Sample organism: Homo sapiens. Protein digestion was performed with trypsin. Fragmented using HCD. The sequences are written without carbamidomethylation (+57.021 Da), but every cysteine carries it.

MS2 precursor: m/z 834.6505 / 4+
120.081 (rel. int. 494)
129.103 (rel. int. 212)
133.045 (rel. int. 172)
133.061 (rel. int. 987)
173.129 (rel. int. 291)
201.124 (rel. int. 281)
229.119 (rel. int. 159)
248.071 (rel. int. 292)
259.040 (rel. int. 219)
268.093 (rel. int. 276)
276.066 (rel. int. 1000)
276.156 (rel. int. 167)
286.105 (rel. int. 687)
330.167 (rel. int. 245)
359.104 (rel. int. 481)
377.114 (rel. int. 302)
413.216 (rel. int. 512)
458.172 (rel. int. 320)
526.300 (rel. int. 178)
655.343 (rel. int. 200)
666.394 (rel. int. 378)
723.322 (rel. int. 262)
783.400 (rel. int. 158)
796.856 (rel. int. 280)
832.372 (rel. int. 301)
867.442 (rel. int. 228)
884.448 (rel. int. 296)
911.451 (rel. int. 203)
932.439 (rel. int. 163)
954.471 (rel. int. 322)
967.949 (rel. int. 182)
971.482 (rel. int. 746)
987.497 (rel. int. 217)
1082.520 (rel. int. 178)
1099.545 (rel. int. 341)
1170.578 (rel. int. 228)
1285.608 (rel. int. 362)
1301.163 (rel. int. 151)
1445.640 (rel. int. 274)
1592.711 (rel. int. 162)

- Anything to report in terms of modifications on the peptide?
  No, none to report.

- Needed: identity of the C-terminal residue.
  It is lysine (K).

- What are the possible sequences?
  DCTVEMPILKDVATVAFCDAQSTQEIHEK - very strong

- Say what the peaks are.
  276.066,b2
971.482,y8
413.216,y3
120.081,immonium F
359.104,b3-H2O
1285.608,y11
1099.545,y9
458.172,b4-H2O
377.114,b3
832.372,y14²⁺
884.448,y7
248.071,a2
173.129,internal-TV-CO
201.124,internal-TV
796.856,y13²⁺
1445.640,y12
723.322,y12²⁺
330.167,internal-TVE
867.442,y23³⁺
1170.578,y10
129.103,y1-H2O
655.343,y5
967.949,y17²⁺
526.300,y4
1082.520,y9-NH3
133.045,immonium C(cam)
276.156,y2
932.439,y16²⁺
1592.711,y13
229.119,internal-VE
783.400,y6

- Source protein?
  C-terminal-binding protein 1 (CTBP1, Q13363), residues 37 to 65.

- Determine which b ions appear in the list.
  b2 and b3.

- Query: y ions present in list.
  y2, y3, y4, y5, y6, y7, y8, y9, y10, y11, y12, y13, y14, y16, y17 and y23.